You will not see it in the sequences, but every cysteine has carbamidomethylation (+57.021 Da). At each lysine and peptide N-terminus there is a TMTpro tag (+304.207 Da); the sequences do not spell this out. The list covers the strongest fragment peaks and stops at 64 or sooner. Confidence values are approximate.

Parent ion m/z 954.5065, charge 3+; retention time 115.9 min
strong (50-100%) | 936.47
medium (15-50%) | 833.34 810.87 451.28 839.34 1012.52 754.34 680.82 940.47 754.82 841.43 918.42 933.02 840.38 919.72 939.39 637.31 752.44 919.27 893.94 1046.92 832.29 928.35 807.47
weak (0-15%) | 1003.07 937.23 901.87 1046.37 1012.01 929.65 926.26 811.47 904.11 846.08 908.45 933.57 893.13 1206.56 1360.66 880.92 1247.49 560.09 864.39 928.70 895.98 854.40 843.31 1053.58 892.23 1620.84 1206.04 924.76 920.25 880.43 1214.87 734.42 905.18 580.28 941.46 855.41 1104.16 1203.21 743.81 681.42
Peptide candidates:
1. INEIDGDWLFLSTLTSDGEK	99%
Mods: only the fixed ones
Molecular formula: C116[13C]14H203N25[15N]4O42
Calculated mass: 2860.4992 Da
Error: -0.5 ppm
Protein's organism: Streptomyces formicae
Neutral mass: 2860.498 Da
Residues whose order the peaks leave open: I1-W8
Interpreted peaks: 810.87 -> b11^2+, 451.28 -> y1, 839.34 -> y5, 1012.52 -> b15^2+, 754.34 -> b10^2+, 940.47 -> y6, 840.38 -> y5 M+1, 637.31 -> y3, 752.44 -> y4, 1003.07 -> b15-H2O^2+, 1206.56 -> b19^2+, 1360.66 -> b9, 1247.49 -> b8, 895.98 -> b13-H2O^2+, 854.40 -> b12^2+, 1053.58 -> y7, 1620.84 -> b11, 580.28 -> y2, 941.46 -> y6 M+1, 1104.16 -> b17-H2O^2+

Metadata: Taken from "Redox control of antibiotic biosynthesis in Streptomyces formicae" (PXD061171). Sample: Streptomyces formicae. The sample: material: whole-cell biomass; medium: SFM agar; time: 5 days growth. Protein cleavage by trypsin. Precursors were fragmented using CID; instrument: Orbitrap Eclipse. Low-resolution MS/MS; allow 0.5 m/z on fragment masses.